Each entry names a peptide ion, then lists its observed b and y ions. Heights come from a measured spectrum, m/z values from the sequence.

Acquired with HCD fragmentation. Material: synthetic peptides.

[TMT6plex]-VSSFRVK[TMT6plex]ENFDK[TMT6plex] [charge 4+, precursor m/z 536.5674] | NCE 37
* 329.239|0.185 (b(1))
* 376.276|1.000 (y(1))
* 403.740|0.222 (b(5)++)
* 416.271|0.185 (b(2))
* 464.619|0.481 (b(8)+++)
* 491.303|0.556 (y(2))
* 498.633|0.074 (y(8)+++)
* 502.633|0.148 (b(9)+++)
* 503.303|0.593 (b(3))
* 547.656|0.074 (y(9)+++)
* 589.998|0.963 (b(11)+++)
* 605.677|0.333 (y(11)+++)
* 619.861|0.296 (y(6)++)
* 638.371|0.370 (y(3))
* 650.371|0.185 (b(4))
* 669.395|0.407 (y(7)++)
* 752.414|0.296 (y(4))
* 881.457|0.074 (y(5))
* 908.012|0.111 (y(11)++)

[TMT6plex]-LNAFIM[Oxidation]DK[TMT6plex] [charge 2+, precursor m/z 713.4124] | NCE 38
* 343.254|0.460 (b(1))
* 376.276|1.000 (y(1))
* 457.297|0.370 (b(2))
* 491.303|0.170 (y(2))
* 528.334|0.350 (b(3))
* 638.338|0.040 (y(3))
* 675.403|0.390 (b(4))
* 751.422|0.020 (y(4))
* 788.487|0.180 (b(5))
* 898.491|0.020 (y(5))
* 969.528|0.020 (y(6))
* 1050.549|0.020 (b(7))
* 1083.571|0.020 (y(7))

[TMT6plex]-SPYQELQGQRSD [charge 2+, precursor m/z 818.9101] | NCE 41
* 221.077|0.050 (y(2))
* 317.202|1.000 (b(1))
* 377.178|0.120 (y(3))
* 414.255|0.030 (b(2))
* 505.237|0.080 (y(4))
* 562.258|0.290 (y(5))
* 577.318|0.430 (b(3))
* 690.317|0.220 (y(6))
* 705.377|0.500 (b(4))
* 708.875|0.090 (b(10)++)
* 803.401|0.550 (y(7))
* 834.419|0.960 (b(5))
* 932.443|0.260 (y(8))
* 947.504|0.270 (b(6))
* 1060.502|0.240 (y(9))
* 1075.562|0.190 (b(7))
* 1132.584|0.050 (b(8))
* 1223.565|0.220 (y(10))
* 1260.642|0.100 (b(9))
* 1320.618|1.000 (y(11))

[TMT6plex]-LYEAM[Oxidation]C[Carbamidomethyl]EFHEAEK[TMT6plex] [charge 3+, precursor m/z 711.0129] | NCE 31
* 343.254|0.110 (b(1))
* 376.276|0.240 (y(1))
* 421.732|0.580 (y(5)++)
* 495.266|0.220 (y(6)++)
* 505.318|0.270 (y(2))
* 506.318|0.100 (b(2))
* 559.788|0.040 (y(7)++)
* 576.355|0.870 (y(3))
* 635.360|0.140 (b(3))
* 639.803|0.080 (y(8)++)
* 705.398|1.000 (y(4))
* 706.397|0.340 (b(4))
* 713.321|0.030 (y(9)++)
* 713.820|0.290 (b(9)++)
* 748.839|0.060 (y(10)++)
* 778.342|0.330 (b(10)++)
* 813.360|0.020 (y(11)++)
* 813.860|0.120 (b(11)++)
* 842.457|0.390 (y(5))
* 853.433|0.150 (b(5))
* 878.381|0.040 (b(12)++)
* 894.892|0.080 (y(12)++)
* 989.525|0.130 (y(6))
* 1013.463|0.040 (b(6))
* 1142.506|0.210 (b(7))
* 1278.599|0.020 (y(8))
* 1289.574|0.190 (b(8))

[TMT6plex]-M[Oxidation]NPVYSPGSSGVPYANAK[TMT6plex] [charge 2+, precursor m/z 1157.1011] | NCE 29
* 376.276|0.210 (y(1))
* 377.206|0.110 (b(1))
* 447.313|0.230 (y(2))
* 491.249|0.210 (b(2))
* 561.356|0.140 (y(3))
* 588.301|0.040 (b(3))
* 632.393|0.150 (y(4))
* 687.370|0.220 (b(4))
* 688.872|0.050 (y(12)++)
* 795.456|0.020 (y(5))
* 850.433|0.290 (b(5))
* 892.509|1.000 (y(6))
* 911.980|0.030 (y(16)++)
* 937.465|0.340 (b(6))
* 991.577|0.060 (y(7))
* 1048.599|0.100 (y(8))
* 1091.539|0.050 (b(8))
* 1135.631|0.110 (y(9))
* 1178.571|0.030 (b(9))
* 1222.663|0.040 (y(10))
* 1265.603|0.030 (b(10))
* 1279.684|0.070 (y(11))
* 1322.625|0.050 (b(11))
* 1376.737|0.770 (y(12))
* 1421.693|0.230 (b(12))
* 1463.769|0.370 (y(13))
* 1626.833|0.170 (y(14))
* 1822.954|0.120 (y(16))